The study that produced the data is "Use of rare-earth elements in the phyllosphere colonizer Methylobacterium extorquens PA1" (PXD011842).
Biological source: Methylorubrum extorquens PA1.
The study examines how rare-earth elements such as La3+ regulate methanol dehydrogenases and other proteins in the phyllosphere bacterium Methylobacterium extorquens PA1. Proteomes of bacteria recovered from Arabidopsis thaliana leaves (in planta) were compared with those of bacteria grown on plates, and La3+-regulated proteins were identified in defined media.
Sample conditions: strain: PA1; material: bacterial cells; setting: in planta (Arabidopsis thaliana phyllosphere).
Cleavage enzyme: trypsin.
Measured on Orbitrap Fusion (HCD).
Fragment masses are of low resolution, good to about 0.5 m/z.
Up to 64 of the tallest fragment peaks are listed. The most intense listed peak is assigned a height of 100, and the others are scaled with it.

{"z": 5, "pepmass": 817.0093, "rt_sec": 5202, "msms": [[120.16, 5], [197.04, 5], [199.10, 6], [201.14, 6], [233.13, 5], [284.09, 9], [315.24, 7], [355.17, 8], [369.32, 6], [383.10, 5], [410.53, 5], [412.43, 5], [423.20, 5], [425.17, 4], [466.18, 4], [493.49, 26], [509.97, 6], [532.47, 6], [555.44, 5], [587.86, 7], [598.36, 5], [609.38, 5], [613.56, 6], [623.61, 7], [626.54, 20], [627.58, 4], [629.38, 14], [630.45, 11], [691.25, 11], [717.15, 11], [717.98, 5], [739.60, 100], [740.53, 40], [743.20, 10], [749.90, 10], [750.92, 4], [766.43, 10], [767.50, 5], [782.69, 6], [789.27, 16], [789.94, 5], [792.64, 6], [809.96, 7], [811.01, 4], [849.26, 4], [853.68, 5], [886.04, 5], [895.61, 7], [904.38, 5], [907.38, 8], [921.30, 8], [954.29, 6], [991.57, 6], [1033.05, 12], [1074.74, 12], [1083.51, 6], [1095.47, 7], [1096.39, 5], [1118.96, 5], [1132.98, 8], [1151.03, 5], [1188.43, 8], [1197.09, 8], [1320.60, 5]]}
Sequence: EMGADERDPPFFFLKPADTVQIVPEGVTVEHPYPPR (0.90)
Calculated monoisotopic mass: 4080.0091 Da
Mass error: +0.2 ppm
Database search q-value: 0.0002
Precursor neutral mass: 4080.010 Da
Ion assignments: 369.32: y3, 532.47: y4, 629.38: y5, 315.24: y5^2, 766.43: y6, 1095.47: y9, 626.54: y11^2, 691.25: y12^2, 739.60: y13^2, 1151.03: y21^2, 789.27: b7, 904.38: b8, 233.13: a2, 120.16: imm F, 767.50: y6 isotope, 1096.39: y9 isotope